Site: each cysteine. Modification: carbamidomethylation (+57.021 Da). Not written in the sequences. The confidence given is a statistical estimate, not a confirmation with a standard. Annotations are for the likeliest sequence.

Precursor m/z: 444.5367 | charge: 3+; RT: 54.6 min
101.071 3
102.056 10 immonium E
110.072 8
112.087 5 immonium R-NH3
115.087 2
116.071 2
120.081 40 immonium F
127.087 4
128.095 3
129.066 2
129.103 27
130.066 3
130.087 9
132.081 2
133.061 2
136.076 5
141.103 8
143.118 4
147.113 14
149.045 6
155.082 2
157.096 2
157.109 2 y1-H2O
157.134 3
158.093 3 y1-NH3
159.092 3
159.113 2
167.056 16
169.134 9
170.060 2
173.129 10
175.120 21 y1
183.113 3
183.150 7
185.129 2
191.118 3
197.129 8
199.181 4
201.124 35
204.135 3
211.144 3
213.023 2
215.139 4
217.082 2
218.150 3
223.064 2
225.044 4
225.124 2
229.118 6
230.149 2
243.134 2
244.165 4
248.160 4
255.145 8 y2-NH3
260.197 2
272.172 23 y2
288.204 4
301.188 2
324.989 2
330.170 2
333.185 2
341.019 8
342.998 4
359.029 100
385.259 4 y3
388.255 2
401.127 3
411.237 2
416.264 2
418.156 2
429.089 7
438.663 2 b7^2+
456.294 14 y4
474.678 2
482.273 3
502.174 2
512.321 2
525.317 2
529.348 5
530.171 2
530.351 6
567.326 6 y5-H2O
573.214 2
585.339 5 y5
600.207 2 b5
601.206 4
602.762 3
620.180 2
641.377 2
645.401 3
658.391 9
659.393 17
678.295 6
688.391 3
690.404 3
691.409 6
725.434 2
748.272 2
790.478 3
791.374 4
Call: KFAEAFEAIPR + an iron(III) ion in place of three protons (+52.911 Da) (site open) - highly likely
Protein's organism: Homo sapiens | Measured neutral mass: 1330.588 Da

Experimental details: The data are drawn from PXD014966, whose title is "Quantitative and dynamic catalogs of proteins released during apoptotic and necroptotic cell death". The sample originates from Homo sapiens. Sample conditions: treatment: vehicle (DMSO); time: 7 h; method: label-free. The protease here was trypsin. Precursor fragmentation: HCD.